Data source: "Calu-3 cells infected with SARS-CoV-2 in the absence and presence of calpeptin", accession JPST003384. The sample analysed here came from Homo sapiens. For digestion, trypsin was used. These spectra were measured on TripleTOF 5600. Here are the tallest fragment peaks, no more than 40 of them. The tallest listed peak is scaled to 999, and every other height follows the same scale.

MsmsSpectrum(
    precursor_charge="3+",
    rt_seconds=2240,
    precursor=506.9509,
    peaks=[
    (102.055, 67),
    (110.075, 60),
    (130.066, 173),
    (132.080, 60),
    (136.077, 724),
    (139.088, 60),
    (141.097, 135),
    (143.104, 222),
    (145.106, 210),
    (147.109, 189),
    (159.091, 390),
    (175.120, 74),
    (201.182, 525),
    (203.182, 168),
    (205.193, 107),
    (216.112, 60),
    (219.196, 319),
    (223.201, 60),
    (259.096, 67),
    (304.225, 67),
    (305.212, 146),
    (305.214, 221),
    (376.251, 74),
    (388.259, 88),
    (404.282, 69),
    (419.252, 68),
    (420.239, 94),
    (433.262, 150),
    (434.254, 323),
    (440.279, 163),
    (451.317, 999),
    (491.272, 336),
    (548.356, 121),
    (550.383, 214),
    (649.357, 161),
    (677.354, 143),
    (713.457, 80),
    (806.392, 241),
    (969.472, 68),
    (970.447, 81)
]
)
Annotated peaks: y1 at 451.317; y2 at 550.383; y3 at 713.457; b1 at 434.254; b2 at 491.272; b3 at 677.354; b4 at 806.392; b5 at 969.472; a3 at 649.357; Imm-E at 102.055; Imm-Y at 136.077; Imm-W at 159.091; intact tag at 305.212
Sequence: (itraq8)-EGWEYVK(itraq8)
P(correct): 99%
Runners-up: none found
PTMs: an iTRAQ 8-plex tag on the N-terminus and an iTRAQ 8-plex tag on K7 | Calculated monoisotopic mass: 1517.8340 Da | Mass error: -2.0 ppm | Protein: MICOS complex subunit MIC13 (MICOS13, Q5XKP0) | Measured neutral mass: 1517.831 Da | Order not shown by the fragments: none